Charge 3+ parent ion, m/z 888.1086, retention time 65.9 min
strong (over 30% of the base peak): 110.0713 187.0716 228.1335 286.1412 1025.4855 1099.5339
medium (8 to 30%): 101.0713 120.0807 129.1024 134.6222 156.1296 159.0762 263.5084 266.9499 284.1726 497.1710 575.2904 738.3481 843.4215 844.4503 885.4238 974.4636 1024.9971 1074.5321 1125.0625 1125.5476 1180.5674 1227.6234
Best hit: GEVQTVTFDTEEVKTLFYGSFHK
Chance of being right: 0.99
Modified residues: none | Bond coverage: 11 of 22 | From protein: Collagen alpha-1(XII) chain (COL12A1, Q99715) | Precursor neutral mass: 2661.304 Da
Marked peaks: 101.0713 (Q immonium) | 110.0713 (H immonium) | 120.0807 (F immonium) | 129.1024 (y1-H2O) | 159.0762 (a2) | 187.0716 (b2) | 228.1335 (int VQ) | 284.1726 (y2) | 286.1412 (b3) | 575.2904 (y5) | 738.3481 (y6) | 843.4215 (y14²⁺) | 885.4238 (y7) | 974.4636 (y16²⁺) | 1024.9971 (y17²⁺) | 1074.5321 (y18²⁺) | 1125.0625 (y19²⁺) | 1180.5674 (y20-NH3²⁺)

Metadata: Organism(s): Homo sapiens. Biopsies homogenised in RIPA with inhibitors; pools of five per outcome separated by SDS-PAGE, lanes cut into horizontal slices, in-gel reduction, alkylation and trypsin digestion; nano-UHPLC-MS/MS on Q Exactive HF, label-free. Conditions of this sample: run type: fraction series; material: kidney cortex biopsy, pooled; fraction: gel slice 01. Proteolysis was carried out with trypsin. Instrument for these spectra: Q Exactive HF.